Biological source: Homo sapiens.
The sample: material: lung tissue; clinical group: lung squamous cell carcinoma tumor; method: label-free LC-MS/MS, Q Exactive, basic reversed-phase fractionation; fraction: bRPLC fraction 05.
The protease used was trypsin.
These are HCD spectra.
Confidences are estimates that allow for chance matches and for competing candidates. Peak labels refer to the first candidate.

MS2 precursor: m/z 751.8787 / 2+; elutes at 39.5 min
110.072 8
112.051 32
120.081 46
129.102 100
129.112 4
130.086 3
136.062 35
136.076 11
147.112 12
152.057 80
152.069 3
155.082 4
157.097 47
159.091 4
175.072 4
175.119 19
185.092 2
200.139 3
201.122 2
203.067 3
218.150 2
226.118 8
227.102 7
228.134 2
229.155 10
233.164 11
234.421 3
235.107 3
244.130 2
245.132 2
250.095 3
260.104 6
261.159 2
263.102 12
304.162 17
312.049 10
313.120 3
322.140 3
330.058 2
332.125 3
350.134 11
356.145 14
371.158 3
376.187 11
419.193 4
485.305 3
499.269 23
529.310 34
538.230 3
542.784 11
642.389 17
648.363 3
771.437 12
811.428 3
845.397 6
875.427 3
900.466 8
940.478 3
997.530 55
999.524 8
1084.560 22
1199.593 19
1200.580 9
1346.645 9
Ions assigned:
- y1, 175.119
- y4, 529.310
- y5, 642.389
- y6, 771.437
- y7, 900.466
- y8, 997.530
- y8(2+), 499.269
- y9, 1084.560
- y9(2+), 542.784
- y11, 1346.645
- b1, 157.097
- b2, 304.162
- b3, 419.193
- b10, 1199.593
- a1, 129.102
- DS-CO internal, 175.072
- SP internal, 185.092
- DS internal, 203.067
- PE internal, 227.102
- FD-CO internal, 235.107
- FD internal, 263.102
- FDS-H2O internal, 332.125
- FDS internal, 350.134
- PEE internal, 356.145
- immonium F, 120.081
- immonium R, 129.112
Leading candidate: [+43.0058]-IFDSPEELPKER
P(correct): 99%
Formula: C66H103N17O23 | Monoisotopic mass: 1501.7413 Da | Error: +1.0 ppm | Matched intensity: 61% | Protein: Nuclear pore complex protein Nup214 (NUP214, P35658) | Neutral mass: 1501.743 Da